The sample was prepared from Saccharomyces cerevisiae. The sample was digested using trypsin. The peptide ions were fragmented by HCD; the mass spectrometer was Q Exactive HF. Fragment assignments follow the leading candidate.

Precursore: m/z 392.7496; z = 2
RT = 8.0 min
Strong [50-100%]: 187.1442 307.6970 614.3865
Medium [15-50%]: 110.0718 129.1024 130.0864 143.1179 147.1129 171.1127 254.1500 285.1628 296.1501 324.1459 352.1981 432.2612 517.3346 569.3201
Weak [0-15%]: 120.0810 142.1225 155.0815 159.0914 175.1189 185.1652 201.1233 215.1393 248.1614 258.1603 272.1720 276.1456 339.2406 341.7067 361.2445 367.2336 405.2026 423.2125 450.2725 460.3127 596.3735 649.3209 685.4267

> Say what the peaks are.
y1 +K: 147.1129
y2 +T: 248.1614
y3 +L: 361.2445
y4 +V: 460.3127
y5 +G: 517.3346
y6 +P: 614.3865
y6 2+: 307.6970
y7 +A: 685.4267
b2 +VA: 171.1127
y1-H2O: 129.1024
y1-NH3: 130.0864
y6-H2O: 596.3735
a2: 143.1179
int(PG): 155.0815
int(LT-CO): 187.1442
int(LT): 215.1393
int(PGV): 254.1500
int(PGVL): 367.2336

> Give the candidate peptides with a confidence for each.
VAPGVLTK - 99%

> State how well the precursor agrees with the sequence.
The calculated value is m/z 392.7500, and the resulting error is -1.0 ppm.

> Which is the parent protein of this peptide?
Citrate synthase, mitochondrial (CIT1, P00890), residues 394 to 401.